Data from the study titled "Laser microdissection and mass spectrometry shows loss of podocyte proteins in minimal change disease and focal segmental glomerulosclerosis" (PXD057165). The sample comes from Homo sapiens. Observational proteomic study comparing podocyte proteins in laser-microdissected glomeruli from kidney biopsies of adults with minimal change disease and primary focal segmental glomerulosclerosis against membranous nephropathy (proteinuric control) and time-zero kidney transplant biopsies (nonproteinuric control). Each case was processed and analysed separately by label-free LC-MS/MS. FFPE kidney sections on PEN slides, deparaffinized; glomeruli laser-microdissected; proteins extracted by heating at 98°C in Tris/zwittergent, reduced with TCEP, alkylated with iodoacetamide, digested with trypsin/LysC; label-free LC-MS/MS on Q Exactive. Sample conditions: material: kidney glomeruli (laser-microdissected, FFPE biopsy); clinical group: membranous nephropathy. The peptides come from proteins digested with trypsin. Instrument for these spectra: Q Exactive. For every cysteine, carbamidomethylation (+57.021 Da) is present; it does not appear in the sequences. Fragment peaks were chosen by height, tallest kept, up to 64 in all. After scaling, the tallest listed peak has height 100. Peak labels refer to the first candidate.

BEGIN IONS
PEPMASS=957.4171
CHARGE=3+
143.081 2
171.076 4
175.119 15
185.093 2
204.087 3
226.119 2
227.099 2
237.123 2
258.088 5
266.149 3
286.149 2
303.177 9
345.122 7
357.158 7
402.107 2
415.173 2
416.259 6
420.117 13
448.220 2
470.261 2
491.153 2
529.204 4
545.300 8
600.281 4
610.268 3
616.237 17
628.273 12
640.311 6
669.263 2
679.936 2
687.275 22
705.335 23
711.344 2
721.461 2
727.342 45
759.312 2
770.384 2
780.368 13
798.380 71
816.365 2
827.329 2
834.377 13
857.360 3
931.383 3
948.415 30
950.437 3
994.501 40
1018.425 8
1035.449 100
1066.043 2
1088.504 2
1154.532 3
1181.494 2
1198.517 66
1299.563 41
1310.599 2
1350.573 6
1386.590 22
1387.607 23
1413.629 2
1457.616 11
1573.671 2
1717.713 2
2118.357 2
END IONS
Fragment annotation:
m/z 175.119: y1+ +R
m/z 303.177: y2+ +Q
m/z 416.259: y3+ +L
m/z 545.300: y4+ +E
m/z 705.335: y5+ +C
m/z 834.377: y6+ +E
m/z 948.415: y7+ +N
m/z 1035.449: y8+ +S
m/z 1198.517: y9+ +Y
m/z 1299.563: y10+ +T
m/z 1386.590: y11+ +S
m/z 1457.616: y12+ +A
m/z 185.093: b2+ +SP
m/z 345.122: b3+ +C
m/z 529.204: b5+ +PS
m/z 628.273: b6+ +V
m/z 727.342: b7+ +V
m/z 798.380: b8+ +A
m/z 994.501: b10+ +PV
m/z 1154.532: b11+ +C
m/z 1413.629: b14+ +GSD
m/z 286.149: y2-NH3+
m/z 816.365: y6-H2O+
m/z 931.383: y7-NH3+
m/z 1018.425: y8-NH3+
m/z 1181.494: y9-NH3+
m/z 610.268: b6-H2O+
m/z 780.368: b8-H2O+
m/z 600.281: a6+
m/z 770.384: a8+
m/z 258.088: internal PC
m/z 357.158: internal PVC
m/z 420.117: internal CGSD
m/z 491.153: internal SNEC
m/z 616.237: internal PVCGSD
m/z 640.311: internal PCPSVV
Call: SPCPSVVAPVCGSDASTYSNECELQR (almost certain)
Mods: only the fixed ones
Calculated mass: 2869.2317 Da
Protein match: Agrin (AGRN, O00468)
Position in protein: 200-225
Order taken from the database: S1-P2, P4-S5, P9-V10, G12-D14